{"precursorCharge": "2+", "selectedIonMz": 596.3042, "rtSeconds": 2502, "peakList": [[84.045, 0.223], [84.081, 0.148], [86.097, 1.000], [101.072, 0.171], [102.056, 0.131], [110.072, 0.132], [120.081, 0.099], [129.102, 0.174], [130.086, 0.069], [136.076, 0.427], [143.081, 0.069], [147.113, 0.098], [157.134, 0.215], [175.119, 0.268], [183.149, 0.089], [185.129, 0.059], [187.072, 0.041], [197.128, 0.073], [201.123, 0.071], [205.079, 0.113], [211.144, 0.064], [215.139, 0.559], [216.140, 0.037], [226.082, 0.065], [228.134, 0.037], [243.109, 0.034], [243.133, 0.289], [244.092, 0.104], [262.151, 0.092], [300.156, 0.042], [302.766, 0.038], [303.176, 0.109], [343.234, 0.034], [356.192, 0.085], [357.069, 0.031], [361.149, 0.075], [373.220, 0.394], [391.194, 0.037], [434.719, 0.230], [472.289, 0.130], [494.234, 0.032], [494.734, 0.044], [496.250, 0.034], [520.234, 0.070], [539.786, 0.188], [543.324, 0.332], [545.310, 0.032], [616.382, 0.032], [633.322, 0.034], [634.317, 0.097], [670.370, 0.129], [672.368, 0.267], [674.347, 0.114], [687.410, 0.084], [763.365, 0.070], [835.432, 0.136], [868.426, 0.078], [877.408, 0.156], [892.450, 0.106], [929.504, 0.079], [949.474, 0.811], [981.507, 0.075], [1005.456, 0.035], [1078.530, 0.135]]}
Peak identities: 86.097: L/I immonium | 949.474: y9 | 215.139: a2 | 136.076: Y immonium | 373.220: y3 | 543.324: y5 | 243.133: b2 | 175.119: y1 | 672.368: y6 | 84.045: E-H2O immonium | 835.432: y7 | 102.056: E immonium | 472.289: y4 | 892.450: y8 | 244.092: internal EGG | 356.192: y3-NH3 | 197.128: internal VP | 226.082: internal EGG-H2O | 300.156: b3 | 187.072: internal EG
Assignment: LEGGYEAVPTR (high, 99%)
Molecular formula: C52H82N14O18
Error: +0.6 ppm
Intensity explained: 59%
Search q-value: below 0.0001
Protein match: Procollagen-lysine,2-oxoglutarate 5-dioxygenase (Plod, Q9VTH0)
Measured neutral mass: 1190.594 Da
Order not shown by the fragments: L1-E2, P9-T10

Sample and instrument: Organism of origin: Drosophila melanogaster. Protease: trypsin. Setup: Q Exactive HF, HCD.